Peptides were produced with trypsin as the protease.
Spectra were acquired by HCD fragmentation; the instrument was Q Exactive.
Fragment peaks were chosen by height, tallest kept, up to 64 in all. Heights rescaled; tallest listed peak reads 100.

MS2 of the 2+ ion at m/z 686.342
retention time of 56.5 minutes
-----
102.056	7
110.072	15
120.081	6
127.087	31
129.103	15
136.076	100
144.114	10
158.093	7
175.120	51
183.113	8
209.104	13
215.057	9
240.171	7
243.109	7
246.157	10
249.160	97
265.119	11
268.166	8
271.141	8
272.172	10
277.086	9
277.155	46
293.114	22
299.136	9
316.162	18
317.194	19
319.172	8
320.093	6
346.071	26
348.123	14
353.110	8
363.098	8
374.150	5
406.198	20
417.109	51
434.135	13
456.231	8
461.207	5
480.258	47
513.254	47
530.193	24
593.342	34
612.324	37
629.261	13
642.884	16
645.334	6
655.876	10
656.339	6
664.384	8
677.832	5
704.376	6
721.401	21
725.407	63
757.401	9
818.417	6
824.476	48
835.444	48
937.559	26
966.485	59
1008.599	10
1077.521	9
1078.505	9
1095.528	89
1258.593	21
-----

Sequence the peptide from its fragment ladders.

A precursor at m/z 686.342 with charge 2+ means a neutral mass of 1370.669 Da.

y series, read from the C-terminus, beginning at water plus a proton (19.018):
y1 175.120: +156.102 = R
y2 246.157: +71.037 = A
y3 317.194: +71.037 = A
y4 480.258: +163.064 = Y
y5 593.342: +113.084 = L/I
y6 721.401: +128.059 = Q
y7 835.444: +114.043 = N
y8 966.485: +131.041 = M
y9 1095.528: +129.043 = E
y10 1258.593: +163.065 = Y
Beyond the last y ion, up to the whole peptide (MH+): 113.08 = L/I

Take a proton (1.007) as the start and read the b series from the N-terminus:
b2 277.155: +276.148 = a gap consistent with L/I + Y
b3 406.198: +129.043 = E

The matched sequence, IYEMNQIYAAR, has a theoretical mass of 1370.665 Da. The steps do not tell L from I, so the letters chosen there are not shown by the ladders.

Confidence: confident, 99%
Peak annotations:
175.120,y1
246.157,y2
317.194,y3
480.258,y4
593.342,y5
721.401,y6
835.444,y7
966.485,y8
1095.528,y9
1258.593,y10
277.155,b2
406.198,b3
158.093,y1-NH3
704.376,y6-NH3
818.417,y7-NH3
1077.521,y9-H2O
1078.505,y9-NH3
249.160,a2
677.832,precursor-NH3++
243.109,int(NQ)
265.119,int(YE-CO)
293.114,int(YE)
374.150,int(MNQ)
102.056,Imm-E
136.076,Imm-Y